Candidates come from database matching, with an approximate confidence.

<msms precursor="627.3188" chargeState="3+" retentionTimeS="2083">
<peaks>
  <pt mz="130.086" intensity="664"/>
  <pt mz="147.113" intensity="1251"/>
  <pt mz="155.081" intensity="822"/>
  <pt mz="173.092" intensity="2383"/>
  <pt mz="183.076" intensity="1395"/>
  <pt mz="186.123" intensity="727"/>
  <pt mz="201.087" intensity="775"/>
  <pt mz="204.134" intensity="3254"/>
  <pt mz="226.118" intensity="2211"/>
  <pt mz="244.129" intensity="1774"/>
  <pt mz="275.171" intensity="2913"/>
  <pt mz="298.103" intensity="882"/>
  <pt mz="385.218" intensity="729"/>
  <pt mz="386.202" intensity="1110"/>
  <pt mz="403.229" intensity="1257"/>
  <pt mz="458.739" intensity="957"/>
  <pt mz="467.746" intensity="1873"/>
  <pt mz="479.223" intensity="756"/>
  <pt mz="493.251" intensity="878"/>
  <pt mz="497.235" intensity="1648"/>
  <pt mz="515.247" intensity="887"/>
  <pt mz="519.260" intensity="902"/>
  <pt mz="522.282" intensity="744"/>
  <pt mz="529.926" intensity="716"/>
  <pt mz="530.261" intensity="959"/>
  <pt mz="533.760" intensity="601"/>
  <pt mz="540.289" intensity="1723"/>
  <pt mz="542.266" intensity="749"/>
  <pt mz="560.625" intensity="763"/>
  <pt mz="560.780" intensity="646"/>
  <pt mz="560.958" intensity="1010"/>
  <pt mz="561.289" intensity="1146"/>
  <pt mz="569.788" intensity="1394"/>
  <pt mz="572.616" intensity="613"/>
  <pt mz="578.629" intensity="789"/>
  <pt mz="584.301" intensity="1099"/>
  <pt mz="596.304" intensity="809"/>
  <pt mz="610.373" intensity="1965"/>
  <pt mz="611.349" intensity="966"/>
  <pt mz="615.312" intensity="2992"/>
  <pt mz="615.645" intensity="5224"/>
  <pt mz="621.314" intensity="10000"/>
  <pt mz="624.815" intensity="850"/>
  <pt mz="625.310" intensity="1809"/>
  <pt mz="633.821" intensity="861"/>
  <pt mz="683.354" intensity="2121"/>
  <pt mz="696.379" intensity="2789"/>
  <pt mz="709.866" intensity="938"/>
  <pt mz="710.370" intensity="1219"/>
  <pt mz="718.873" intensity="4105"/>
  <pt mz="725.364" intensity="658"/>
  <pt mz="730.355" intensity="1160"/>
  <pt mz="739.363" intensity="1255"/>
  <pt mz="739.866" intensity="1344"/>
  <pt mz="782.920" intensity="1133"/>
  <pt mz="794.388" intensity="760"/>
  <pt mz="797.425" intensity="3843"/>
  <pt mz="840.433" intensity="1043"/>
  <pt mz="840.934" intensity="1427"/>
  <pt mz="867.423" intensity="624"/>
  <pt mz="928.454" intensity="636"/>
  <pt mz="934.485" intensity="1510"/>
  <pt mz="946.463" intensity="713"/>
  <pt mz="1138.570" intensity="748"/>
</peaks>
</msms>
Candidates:
1. EADKAVQGFHTGVHQAGK (high)
Mods: none | Calculated mass: 1878.9337 Da | Precursor mass error: +0.5 ppm | Share of listed intensity explained: 78% | Bonds covered: 15 of 17 | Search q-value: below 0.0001 | From protein: Suprabasin (SBSN, Q6UWP8) | Residues: 472-489 | Protein's organism: Homo sapiens | Neutral mass: 1878.935 Da
Fragment ions: y(1)-NH3 130.086, y(1) 147.113, a(2) 173.092, b(2)-H2O 183.076, y(2)-H2O 186.123, b(2) 201.087, y(2) 204.134, internal-DK 244.129, y(3) 275.171, b(3)-H2O 298.103, y(4)-H2O 385.218, y(4)-NH3 386.202, y(4) 403.229, y(9)-H2O^2 458.739, y(9)^2 467.746, b(5)-H2O 497.235, b(5) 515.247, y(15)^3 522.282, y(5) 540.289, b(10)^2 542.266, y(16)^3 560.625, y(11)-H2O^2 560.780, y(16)^3 13C 560.958, y(16)^3 13C2 561.289, y(11)^2 569.788, y(17)^3 584.301, b(6)-H2O 596.304, prec-H2O^3 621.314, y(12)-H2O^2 624.815, y(12)-NH3^2 625.310, y(12)^2 633.821, y(13)^2 683.354, y(7) 696.379, y(14)-H2O^2 709.866, y(14)-H2O^2 13C 710.370, y(14)^2 718.873, b(14)-H2O^2 730.355, b(14)^2 739.363, b(14)^2 13C 739.866, y(15)^2 782.920, b(15)-H2O^2 794.388, y(8) 797.425, y(16)^2 840.433, y(16)^2 13C 840.934, b(17)^2 867.423, b(9)-H2O 928.454, y(9) 934.485, b(9) 946.463, y(11) 1138.570

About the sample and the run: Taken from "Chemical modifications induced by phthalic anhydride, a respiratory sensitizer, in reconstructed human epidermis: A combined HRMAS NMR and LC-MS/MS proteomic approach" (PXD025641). The sample was taken from Homo sapiens. Experimental condition: material: reconstructed human epidermis. Digestion: trypsin. Analysis was carried out on Q Exactive HF.